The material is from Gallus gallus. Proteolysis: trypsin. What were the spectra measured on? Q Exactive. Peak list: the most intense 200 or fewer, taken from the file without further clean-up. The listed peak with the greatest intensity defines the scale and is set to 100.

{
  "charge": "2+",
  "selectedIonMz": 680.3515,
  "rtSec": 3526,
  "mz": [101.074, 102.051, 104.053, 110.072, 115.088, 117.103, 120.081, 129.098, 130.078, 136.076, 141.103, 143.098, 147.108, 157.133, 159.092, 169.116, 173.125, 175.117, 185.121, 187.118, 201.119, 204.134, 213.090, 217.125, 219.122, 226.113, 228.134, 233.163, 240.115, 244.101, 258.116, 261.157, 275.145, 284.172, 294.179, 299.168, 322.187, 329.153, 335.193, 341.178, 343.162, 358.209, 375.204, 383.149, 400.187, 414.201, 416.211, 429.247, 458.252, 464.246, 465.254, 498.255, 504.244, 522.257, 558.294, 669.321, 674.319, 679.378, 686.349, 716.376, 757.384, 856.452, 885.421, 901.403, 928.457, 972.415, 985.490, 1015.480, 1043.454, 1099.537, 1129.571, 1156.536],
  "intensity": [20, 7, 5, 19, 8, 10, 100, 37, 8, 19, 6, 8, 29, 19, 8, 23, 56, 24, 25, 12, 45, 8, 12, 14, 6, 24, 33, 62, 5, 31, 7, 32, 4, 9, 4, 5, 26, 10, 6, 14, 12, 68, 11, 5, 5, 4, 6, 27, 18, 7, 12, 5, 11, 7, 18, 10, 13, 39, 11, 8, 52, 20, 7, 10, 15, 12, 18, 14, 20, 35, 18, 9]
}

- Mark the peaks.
  immonium F (120.081); a2 (233.163); b2 (261.157); y3-NH3 (341.178); int. NEV (343.162); y3 (358.209); b3 (375.204); int. NEVA (414.201); y4 (429.247); b4 (504.244); y5 (558.294); y6-NH3 (669.321); y6 (686.349); y7 (757.384); y8 (856.452); y9 (985.490); b10 (1099.537)

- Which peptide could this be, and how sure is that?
  FLNEVAQEAPNK
Confidence: confident
Could also be: none found

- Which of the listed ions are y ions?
  y3, y4, y5, y6, y7, y8 and y9.

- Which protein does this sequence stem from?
  Corticosteroid binding globulin (SPIA4, A0A160F7C1), residues 62 to 73.